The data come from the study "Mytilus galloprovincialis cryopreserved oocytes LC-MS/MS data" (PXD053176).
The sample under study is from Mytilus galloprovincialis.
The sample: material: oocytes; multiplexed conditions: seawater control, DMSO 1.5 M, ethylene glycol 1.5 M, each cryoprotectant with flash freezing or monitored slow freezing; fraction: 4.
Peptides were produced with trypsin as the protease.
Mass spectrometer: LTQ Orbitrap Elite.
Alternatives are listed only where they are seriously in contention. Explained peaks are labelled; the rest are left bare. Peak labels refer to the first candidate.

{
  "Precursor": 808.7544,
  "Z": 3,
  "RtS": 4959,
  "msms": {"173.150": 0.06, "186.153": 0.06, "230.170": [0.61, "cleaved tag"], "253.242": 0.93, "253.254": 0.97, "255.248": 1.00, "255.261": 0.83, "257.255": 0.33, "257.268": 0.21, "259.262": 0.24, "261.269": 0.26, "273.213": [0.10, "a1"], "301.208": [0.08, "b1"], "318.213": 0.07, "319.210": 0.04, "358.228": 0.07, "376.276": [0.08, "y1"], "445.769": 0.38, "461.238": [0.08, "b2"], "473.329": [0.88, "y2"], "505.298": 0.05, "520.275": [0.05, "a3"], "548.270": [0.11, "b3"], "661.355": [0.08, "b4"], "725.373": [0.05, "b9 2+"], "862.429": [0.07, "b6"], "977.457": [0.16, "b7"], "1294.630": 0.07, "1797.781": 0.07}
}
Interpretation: [TMT6plex]-AC[Carbamidomethyl]SISNDK[TMT6plex]DIC[Carbamidomethyl]NDPK[TMT6plex]
Estimated probability: 99%
Other contenders: none
Modifications: a TMT 6/10/11-plex tag on the N-terminus, carbamidomethylation on C2, a TMT 6/10/11-plex tag on K8, carbamidomethylation on C11 and a TMT 6/10/11-plex tag on K15 | Calculated mass: 2423.2393 Da | Mass error: +0.8 ppm | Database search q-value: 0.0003 | Protein: Choline dehydrogenase (MGAL_10B092287, A0A8B6C6X3) | Location: 55-69